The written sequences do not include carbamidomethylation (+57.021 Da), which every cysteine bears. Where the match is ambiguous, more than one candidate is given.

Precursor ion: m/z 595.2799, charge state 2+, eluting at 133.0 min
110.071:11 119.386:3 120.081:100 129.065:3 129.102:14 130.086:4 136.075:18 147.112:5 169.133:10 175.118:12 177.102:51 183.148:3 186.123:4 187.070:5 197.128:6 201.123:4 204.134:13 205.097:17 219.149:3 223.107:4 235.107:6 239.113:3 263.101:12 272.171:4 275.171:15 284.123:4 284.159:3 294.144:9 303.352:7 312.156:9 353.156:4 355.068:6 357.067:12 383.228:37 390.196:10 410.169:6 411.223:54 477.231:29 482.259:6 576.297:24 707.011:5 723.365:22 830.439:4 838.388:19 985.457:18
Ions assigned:
147.112 → y1
204.134 → y2
275.171 → y3
390.196 → y4
477.231 → y5
576.297 → y6
723.365 → y7
838.388 → y8
985.457 → y9
205.097 → b2
129.102 → y1-H2O
130.086 → y1-NH3
186.123 → y2-H2O
177.102 → a2
129.065 → internal-AG
187.070 → internal-DA
235.107 → internal-FD-CO
263.101 → internal-FD
410.169 → internal-FFD
120.081 → F immonium
Interpretation: GFFDFVSDAGK
Conf.: 99%
Elemental formula: C56H76N12O17 | Explained intensity: 61% | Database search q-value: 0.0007 | Stretches of unproven order: G1-F2

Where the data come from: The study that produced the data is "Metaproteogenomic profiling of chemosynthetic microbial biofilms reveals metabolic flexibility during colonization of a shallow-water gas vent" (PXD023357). The sample: organism: microbial mat metagenome (Epsilon- and Gammaproteobacteria); material: filamentous microbial biofilm; setting: shallow-water marine gas vent, about 3 m depth; extract: total protein, Laemmli buffer and urea, in-gel trypsin digest; method: label-free nanoLC-MS/MS, C18, Q Exactive HF, data-dependent acquisition. Digestion was done with trypsin.